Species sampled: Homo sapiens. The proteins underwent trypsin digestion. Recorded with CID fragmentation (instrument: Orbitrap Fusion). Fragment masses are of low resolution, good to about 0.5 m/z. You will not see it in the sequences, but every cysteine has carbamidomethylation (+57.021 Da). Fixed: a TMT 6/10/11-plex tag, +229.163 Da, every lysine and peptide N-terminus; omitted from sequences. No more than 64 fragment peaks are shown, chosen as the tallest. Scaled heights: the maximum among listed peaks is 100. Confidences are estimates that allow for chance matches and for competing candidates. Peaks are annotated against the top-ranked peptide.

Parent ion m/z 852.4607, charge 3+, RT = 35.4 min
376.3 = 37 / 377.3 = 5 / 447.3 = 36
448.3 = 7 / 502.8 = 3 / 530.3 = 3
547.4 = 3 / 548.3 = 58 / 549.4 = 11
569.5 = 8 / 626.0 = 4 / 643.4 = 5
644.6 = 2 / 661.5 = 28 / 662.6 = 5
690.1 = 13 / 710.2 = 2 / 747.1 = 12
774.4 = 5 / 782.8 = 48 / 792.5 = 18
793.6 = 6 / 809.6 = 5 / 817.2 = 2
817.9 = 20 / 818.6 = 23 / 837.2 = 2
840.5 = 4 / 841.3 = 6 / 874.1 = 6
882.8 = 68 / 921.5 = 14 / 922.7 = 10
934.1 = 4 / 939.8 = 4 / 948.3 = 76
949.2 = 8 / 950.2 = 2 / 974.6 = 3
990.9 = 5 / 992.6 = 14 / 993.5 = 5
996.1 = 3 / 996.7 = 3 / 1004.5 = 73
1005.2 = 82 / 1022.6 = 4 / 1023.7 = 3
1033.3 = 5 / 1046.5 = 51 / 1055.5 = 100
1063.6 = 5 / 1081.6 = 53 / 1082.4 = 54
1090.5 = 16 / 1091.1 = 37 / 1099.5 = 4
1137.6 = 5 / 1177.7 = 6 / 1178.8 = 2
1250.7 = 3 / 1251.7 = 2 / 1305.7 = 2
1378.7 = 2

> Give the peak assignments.
y1 at 376.3; y1 isotope at 377.3; y2 at 447.3; y2 isotope at 448.3; y3-H2O at 530.3; y3 at 548.3; y3 isotope at 549.4; b8++ at 569.5; b9++ at 626.0; y4-H2O at 643.4; y4-H2O isotope at 644.6; y4 at 661.5; y4 isotope at 662.6; b10++ at 690.1; b11++ at 747.1; b12++ at 782.8; y5 at 792.5; y5 isotope at 793.6; y13++ at 817.2; b13++ at 817.9; b14++ at 882.8; y6 at 921.5; b15++ at 948.3; y7 at 992.6; y7 isotope at 993.5; b16++ or b7-H2O at 1004.5; b7 at 1022.6; b7 isotope at 1023.7; b17++ at 1055.5; y8 at 1063.6; b18-H2O++ at 1081.6; b18++ at 1090.5; b8 at 1137.6; y9 at 1177.7; y9 isotope at 1178.8; b9 at 1250.7; b9 isotope at 1251.7; y10 at 1305.7; b10 at 1378.7

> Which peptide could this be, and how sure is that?
1. HQNLNSVDLQNAAEMLTAK (0.99)

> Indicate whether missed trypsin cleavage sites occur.
None were missed.

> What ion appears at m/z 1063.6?
Peak at m/z 1063.6, assigned y8: the last 8 residues (AAEMLTAK), charge 1+.

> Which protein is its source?
Rho GTPase-activating protein 29 (ARHGAP29, Q52LW3), residues 93 to 111.